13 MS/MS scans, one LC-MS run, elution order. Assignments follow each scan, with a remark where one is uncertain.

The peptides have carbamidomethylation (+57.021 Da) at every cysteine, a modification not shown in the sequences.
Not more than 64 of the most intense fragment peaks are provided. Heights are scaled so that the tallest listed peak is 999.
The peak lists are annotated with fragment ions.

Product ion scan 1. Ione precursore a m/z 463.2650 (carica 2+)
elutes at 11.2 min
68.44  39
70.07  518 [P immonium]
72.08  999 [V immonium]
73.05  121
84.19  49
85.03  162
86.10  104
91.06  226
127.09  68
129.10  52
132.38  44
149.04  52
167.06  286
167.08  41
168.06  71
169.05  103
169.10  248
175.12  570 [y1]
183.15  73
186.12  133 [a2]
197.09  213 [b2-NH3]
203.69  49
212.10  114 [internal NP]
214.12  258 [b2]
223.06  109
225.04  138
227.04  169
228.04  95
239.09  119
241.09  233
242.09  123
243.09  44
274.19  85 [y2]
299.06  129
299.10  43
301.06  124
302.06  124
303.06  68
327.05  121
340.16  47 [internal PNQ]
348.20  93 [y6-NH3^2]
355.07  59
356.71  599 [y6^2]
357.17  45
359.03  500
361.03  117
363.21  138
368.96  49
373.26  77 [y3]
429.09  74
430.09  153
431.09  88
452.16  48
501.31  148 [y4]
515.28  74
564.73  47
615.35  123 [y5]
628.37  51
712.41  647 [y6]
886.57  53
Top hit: VNPNQVVR
ID confidence: 99%
Mods: none | Mass error: +1.4 ppm

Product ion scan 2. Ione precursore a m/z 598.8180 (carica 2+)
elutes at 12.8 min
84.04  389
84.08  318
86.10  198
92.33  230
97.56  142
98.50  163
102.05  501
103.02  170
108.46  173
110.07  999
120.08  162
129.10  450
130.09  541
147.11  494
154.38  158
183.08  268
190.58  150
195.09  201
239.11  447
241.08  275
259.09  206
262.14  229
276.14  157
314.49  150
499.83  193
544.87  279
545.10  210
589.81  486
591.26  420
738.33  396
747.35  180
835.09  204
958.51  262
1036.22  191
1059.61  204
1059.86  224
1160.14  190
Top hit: unassigned

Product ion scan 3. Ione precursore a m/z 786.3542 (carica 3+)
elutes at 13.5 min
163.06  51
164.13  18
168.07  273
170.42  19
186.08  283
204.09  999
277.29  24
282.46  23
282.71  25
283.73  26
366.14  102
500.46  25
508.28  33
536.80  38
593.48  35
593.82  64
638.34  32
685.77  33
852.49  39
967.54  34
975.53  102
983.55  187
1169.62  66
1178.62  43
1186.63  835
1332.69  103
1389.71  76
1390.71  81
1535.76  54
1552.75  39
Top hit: no confident match

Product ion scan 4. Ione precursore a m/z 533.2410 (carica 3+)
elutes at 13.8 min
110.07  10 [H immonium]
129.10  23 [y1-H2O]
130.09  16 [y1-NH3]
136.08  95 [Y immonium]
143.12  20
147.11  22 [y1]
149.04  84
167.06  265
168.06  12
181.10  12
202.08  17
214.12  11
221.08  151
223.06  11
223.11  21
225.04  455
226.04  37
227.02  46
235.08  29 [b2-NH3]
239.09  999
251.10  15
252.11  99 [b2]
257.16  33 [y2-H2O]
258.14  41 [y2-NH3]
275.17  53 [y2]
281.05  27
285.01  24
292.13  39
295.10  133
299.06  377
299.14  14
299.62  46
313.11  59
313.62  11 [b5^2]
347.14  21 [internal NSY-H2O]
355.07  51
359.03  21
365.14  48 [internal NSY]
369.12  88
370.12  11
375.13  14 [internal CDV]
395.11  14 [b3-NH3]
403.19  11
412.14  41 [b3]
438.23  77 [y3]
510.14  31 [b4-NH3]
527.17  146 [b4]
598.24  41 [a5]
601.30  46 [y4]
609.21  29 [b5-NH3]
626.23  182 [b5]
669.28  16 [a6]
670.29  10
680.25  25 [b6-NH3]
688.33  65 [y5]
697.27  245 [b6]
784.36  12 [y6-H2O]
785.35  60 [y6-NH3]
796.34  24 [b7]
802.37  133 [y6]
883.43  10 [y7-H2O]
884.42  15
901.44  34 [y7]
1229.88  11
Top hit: NHCDVAVNSYYQK
ID confidence: 99%
Mods: only the fixed ones | Mass error: +1.3 ppm

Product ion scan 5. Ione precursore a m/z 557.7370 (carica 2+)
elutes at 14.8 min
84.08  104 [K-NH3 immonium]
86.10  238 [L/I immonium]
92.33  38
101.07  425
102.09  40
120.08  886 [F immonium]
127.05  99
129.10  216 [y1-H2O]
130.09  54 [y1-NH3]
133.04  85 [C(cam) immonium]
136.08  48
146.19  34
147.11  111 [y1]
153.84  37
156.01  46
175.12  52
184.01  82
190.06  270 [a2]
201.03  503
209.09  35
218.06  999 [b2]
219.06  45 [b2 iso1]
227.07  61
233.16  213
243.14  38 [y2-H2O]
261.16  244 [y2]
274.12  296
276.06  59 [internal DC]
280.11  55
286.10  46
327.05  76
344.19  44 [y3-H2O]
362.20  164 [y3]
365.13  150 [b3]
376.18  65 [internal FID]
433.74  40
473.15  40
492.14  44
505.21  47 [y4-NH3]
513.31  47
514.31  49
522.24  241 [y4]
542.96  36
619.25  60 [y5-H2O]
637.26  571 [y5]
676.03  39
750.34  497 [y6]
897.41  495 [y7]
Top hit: GCFIDCTNK
ID confidence: 99%
Mods: only the fixed ones | Mass error: +1.0 ppm

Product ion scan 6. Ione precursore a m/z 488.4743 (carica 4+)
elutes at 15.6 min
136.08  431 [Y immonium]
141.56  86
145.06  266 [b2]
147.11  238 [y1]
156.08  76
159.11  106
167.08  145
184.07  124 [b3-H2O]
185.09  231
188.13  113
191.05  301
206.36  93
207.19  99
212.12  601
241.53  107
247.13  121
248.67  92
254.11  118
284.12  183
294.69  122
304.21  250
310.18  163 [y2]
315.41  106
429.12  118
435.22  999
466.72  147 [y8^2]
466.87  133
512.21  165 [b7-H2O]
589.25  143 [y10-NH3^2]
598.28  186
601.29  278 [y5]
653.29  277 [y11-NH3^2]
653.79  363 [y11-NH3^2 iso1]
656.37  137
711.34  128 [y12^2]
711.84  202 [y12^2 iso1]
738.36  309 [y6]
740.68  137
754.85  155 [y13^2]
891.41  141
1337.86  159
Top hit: GSGGSPSVQDFGHHAGYYK
ID confidence: 90%
Mods: none | Mass error: +1.3 ppm

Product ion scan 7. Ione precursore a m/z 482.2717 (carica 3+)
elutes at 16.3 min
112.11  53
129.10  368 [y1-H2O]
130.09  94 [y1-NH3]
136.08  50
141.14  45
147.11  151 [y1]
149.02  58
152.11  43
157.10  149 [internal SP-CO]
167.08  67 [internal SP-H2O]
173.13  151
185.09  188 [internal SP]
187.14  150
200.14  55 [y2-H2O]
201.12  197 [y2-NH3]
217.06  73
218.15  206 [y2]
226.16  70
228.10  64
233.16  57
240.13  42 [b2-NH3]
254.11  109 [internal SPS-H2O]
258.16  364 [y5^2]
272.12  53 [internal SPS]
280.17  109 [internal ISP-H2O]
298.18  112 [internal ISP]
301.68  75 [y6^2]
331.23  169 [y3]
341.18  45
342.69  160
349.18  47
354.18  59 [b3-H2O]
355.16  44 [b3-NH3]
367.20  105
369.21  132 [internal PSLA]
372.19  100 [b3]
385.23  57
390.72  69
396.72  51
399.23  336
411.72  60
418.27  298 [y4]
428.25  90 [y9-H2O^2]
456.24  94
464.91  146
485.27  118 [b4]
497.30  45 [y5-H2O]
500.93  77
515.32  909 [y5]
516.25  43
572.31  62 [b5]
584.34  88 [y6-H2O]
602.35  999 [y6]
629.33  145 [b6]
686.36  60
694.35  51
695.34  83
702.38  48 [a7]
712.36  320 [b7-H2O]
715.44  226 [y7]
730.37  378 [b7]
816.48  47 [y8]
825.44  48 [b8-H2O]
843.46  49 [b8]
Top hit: KQDLSGTISPSLAK
ID confidence: 99%
Mods: none | Mass error: -0.0 ppm

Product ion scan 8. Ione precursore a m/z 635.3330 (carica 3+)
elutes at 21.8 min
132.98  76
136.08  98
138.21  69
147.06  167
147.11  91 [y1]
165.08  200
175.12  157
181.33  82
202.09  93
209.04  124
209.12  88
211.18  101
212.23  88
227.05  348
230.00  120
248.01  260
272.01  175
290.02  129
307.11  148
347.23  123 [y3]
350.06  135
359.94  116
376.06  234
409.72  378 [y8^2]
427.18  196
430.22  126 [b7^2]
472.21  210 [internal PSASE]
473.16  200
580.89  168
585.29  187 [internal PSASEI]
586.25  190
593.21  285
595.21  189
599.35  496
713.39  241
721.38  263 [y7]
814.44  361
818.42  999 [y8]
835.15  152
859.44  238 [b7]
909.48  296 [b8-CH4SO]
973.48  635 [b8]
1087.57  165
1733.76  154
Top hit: IM[+15.9949]RLDVDNIPSASEISK
ID confidence: 90%
Mods: oxidation on M2 | Mass error: +2.7 ppm

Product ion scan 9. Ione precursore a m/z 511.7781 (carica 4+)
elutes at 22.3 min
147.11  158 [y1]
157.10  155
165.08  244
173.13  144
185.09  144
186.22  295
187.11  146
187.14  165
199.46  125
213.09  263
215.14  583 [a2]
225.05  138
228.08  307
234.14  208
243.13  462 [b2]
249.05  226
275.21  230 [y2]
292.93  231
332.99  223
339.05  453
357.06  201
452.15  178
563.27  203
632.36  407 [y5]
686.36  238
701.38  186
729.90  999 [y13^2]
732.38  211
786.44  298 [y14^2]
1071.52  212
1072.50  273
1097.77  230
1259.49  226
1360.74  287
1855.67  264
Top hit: IEETIGNIRDSAIEDIKK
ID confidence: 90%
Mods: none | Mass error: -0.7 ppm

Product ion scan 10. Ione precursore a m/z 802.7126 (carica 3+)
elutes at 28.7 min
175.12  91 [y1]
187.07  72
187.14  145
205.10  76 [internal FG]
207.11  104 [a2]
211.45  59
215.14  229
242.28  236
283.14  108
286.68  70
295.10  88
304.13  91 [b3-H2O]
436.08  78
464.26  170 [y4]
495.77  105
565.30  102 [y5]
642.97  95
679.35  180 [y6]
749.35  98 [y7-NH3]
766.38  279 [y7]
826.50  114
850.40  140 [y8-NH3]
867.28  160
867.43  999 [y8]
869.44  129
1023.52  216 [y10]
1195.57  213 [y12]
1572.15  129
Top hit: AYSASLDEFGAVGDGVTSNTAAFR
ID confidence: 90%
Mods: none | Mass error: +1.0 ppm

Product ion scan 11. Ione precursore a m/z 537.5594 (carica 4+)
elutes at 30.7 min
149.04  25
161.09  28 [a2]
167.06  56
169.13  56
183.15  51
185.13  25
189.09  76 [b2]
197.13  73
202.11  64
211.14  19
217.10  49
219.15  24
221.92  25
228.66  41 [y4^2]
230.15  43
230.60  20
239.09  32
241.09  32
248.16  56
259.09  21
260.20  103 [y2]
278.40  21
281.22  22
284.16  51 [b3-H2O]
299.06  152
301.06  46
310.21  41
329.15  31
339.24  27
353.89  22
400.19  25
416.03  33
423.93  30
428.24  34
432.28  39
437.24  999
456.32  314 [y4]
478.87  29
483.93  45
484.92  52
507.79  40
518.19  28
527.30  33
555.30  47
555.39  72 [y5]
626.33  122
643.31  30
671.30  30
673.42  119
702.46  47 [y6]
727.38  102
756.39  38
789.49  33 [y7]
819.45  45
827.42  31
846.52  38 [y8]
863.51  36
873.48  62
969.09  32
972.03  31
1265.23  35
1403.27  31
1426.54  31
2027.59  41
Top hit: STLANDVVKPIYGSFVPVLK
ID confidence: 90%
Mods: none | Mass error: +2.2 ppm

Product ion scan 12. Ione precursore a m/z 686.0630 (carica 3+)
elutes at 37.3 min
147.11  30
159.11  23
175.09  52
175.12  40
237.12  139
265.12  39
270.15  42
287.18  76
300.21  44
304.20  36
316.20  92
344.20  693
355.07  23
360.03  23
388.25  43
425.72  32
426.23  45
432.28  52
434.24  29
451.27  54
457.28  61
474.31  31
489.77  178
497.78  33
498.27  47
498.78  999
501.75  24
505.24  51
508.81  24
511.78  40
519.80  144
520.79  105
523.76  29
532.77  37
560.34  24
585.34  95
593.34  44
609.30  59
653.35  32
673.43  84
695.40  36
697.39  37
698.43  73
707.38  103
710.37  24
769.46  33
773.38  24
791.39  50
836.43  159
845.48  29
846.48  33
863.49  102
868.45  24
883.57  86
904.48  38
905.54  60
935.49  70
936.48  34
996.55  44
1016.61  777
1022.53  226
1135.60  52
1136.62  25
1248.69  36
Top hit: no peptide assigned
A peptide near this m/z would explain some peaks: TYTSLSGVLISVENAAYLR, charge 3, m/z 686.37; its peaks: 175.12 -> y1 | 265.12 -> b2 | 451.27 -> y3 | 593.34 -> y5 | 707.38 -> y6 | 836.43 -> y7 | 935.49 -> y8 | 1022.53 -> y9 | 1248.69 -> y11

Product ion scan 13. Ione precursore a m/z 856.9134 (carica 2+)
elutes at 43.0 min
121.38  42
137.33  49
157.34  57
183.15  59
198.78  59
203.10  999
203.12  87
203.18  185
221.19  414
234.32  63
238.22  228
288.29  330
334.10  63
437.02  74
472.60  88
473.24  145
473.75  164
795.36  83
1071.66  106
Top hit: unknown

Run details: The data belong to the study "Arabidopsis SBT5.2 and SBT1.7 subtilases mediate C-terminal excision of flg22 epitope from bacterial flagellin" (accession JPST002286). Recorded for this sample: organism: Arabidopsis thaliana; strain: Columbia; material: native 2D gel piece of submerged culture medium; genotype: wild type; medium: B5 liquid medium with 1% sucrose; extract: in-gel Lys-C/trypsin digest. The enzyme used for digestion was trypsin. The peptide ions were fragmented by HCD; the mass spectrometer was Q Exactive.